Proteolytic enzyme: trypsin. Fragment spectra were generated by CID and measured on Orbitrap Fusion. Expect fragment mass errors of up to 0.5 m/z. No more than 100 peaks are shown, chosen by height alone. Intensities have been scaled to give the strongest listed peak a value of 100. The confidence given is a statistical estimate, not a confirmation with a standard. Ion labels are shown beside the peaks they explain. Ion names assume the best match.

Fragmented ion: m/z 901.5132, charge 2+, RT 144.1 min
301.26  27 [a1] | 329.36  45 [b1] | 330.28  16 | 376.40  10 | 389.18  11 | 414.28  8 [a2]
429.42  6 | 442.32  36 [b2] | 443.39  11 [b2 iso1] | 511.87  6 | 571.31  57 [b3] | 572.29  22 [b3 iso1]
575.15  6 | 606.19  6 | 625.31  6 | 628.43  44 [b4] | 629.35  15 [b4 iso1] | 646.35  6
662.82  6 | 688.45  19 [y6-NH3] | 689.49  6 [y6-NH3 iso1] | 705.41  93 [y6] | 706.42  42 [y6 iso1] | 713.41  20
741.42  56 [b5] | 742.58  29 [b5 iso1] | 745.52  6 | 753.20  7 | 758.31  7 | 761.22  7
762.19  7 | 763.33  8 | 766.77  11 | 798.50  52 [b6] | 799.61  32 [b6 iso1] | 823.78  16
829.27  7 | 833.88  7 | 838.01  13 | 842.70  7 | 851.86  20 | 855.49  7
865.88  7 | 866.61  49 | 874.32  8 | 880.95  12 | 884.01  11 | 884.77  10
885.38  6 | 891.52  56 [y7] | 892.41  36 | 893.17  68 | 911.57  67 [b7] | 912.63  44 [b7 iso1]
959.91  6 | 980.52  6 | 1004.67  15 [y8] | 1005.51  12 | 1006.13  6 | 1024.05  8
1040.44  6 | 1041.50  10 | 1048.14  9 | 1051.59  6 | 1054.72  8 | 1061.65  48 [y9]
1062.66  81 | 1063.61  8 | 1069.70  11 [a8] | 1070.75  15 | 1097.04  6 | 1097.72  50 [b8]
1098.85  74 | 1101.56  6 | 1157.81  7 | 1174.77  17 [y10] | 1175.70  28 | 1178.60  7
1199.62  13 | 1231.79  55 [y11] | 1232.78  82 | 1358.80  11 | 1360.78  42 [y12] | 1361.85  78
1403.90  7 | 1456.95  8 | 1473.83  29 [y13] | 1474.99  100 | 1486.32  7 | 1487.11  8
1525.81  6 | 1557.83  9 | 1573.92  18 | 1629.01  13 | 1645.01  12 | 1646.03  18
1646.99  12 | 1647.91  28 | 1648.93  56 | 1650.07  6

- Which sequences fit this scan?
  1. [TMT6plex]-VLEGLGLWPYQAAR 0.99

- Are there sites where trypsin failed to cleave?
  None were missed.